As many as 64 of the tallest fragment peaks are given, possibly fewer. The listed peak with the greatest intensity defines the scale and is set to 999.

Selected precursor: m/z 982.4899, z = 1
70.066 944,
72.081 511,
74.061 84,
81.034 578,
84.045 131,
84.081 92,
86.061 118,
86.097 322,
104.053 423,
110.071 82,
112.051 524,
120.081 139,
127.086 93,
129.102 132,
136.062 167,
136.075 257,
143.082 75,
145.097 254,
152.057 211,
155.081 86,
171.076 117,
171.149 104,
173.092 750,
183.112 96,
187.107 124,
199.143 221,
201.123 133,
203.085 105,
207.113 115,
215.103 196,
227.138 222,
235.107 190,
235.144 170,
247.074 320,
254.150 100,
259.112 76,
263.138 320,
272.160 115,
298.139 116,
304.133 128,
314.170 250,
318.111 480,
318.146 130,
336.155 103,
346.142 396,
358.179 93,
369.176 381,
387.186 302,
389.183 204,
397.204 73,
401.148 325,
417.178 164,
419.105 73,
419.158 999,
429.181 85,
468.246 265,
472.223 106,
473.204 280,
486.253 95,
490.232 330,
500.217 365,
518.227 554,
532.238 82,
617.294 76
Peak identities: 173.092 = b2 +TA, 304.133 = b3 +M, 419.158 = b4 +D, 518.227 = b5 +V, 617.294 = b6 +V, 401.148 = b4-18, 500.217 = b5-18, 74.061 = a1, 145.097 = a2, 490.232 = a5, 314.170 = internal-DVV, 318.111 = internal-AMD, 346.142 = internal-MDV, 417.178 = internal-AMDV, 72.081 = Imm-V, 86.097 = Imm-L/I, 104.053 = Imm-M, 136.075 = Imm-Y
Best hit: TAMDVVYAL - secure
Mods: none
Monoisotopic mass: 981.4841 Da
Precursor error: -1.5 ppm
Explained intensity: 44%
Protein: Histone H4 (H4C1, P62805)
Protein's organism: Homo sapiens
Neutral mass: 981.483 Da

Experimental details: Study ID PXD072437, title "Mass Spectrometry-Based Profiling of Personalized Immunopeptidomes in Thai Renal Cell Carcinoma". The sample under study is from Homo sapiens. The sample: material: kidney tumour tissue; clinical group: renal cell carcinoma; extract: HLA class I immunopeptides (W6/32 immunoprecipitation); fraction: 6. Peptides analyzed as is, no protease digest. The experiment used Q Exactive HF as its mass spectrometer.